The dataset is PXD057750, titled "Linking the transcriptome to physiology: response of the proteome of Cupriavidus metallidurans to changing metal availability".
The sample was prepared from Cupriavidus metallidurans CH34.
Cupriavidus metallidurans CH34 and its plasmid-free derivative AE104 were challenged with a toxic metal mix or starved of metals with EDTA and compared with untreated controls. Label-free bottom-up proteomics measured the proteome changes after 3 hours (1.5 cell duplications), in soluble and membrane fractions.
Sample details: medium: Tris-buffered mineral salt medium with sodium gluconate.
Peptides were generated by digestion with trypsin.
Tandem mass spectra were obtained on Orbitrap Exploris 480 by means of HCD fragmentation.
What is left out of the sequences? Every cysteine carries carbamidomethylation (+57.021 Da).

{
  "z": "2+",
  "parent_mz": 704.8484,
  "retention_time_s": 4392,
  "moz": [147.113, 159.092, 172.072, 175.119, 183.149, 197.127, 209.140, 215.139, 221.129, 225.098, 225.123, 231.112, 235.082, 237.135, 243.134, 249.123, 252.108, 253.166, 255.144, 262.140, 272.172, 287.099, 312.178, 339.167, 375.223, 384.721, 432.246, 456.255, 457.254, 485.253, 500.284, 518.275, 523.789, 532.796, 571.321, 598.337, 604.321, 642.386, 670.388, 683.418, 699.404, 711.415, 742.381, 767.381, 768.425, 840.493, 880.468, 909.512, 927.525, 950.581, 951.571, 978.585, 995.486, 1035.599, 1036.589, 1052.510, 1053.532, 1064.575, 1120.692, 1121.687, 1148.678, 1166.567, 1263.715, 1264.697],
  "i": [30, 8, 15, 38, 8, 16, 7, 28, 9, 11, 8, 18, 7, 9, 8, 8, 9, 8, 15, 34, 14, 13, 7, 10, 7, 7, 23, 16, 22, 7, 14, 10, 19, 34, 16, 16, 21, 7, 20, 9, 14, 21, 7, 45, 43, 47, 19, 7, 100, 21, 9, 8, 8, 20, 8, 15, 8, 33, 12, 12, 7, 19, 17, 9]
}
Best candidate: ELNGDIYFGQPR
Chance of being right: 99%
Modified residues: none
Precursor mass error: +2.8 ppm
Explained intensity: 26%
Bonds covered: 9 of 11
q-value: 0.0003
Source protein: 3-isopropylmalate dehydrogenase (leuB, Q1LKH7)
Residues: 129-140
Protein's organism: Cupriavidus metallidurans
Stretches of unproven order: E1-L2, G9-Q10
Assignments: y1 175.12, y2 272.17, y4 457.25, y5 604.32, y6 767.38, y7 880.47, y8 995.49, y9 1052.51, y10 1166.57, b2 243.13, y2-17 255.14, b2-18 225.12, b3-18 339.17, a2 215.14, NGD internal 287.10